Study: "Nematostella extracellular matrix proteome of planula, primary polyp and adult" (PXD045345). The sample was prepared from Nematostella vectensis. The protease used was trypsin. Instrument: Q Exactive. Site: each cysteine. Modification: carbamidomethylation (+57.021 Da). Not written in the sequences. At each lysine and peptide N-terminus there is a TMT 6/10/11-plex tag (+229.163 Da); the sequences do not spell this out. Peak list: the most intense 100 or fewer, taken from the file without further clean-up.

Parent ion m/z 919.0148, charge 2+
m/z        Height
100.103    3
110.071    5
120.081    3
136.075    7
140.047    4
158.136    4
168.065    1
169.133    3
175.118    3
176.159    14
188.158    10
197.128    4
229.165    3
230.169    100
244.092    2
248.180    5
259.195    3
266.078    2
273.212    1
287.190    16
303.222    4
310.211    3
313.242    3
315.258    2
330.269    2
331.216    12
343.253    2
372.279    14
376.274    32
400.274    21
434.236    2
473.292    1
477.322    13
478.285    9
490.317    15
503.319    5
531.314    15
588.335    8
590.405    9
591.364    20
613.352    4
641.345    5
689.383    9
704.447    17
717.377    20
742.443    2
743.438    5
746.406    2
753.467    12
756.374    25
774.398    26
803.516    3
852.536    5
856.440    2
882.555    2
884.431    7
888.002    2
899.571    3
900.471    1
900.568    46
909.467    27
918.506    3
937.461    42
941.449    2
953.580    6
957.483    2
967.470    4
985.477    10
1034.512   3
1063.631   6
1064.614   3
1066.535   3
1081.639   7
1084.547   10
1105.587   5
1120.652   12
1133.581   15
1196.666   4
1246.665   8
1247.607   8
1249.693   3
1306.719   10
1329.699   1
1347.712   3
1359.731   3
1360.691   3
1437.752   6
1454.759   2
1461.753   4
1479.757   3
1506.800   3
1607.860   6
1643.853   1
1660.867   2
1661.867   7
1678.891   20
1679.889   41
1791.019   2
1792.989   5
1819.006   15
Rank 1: GLMGEGYPVLTNK
P(correct): 0.99
Modifications: only the fixed ones | Elemental formula: C77[13C]8H139N17[15N]2O23S | Monoisotopic mass: 1836.0221 Da | Mass error: -3.8 ppm | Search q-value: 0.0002 | Protein: Ciliary microtubule inner protein 2A-C-like domain-containing protein (NEMVEDRAFT_v1g219959, A7SZG1) | Location: 211-223 | Organism: Nematostella vectensis | Observed mass: 1836.015 Da | Stretches of unproven order: none
Ions assigned:
- y1, 376.274
- y2, 490.317
- y3, 591.364
- y4, 704.447
- y5, 803.516
- y6, 900.568
- y7, 1063.631
- y8, 1120.652
- y9, 1249.693
- y10, 1306.719
- y11, 1437.752
- b1, 287.190
- b2, 400.274
- b3, 531.314
- b4, 588.335
- b5, 717.377
- b6, 774.398
- b7, 937.461
- b8, 1034.512
- b9, 1133.581
- b10, 1246.665
- b11, 1347.712
- b12, 1461.753
- y2-NH3, 473.292
- y6-H2O, 882.555
- b11-H2O, 1329.699
- a1, 259.195
- a2, 372.279
- a3, 503.319
- a5, 689.383
- a6, 746.406
- a7, 909.467
- a9, 1105.587
- int(PV-CO), 169.133
- int(PV), 197.128
- int(GEG), 244.092
- int(PVL), 310.211
- imm Y, 136.075
- whole tag, 230.169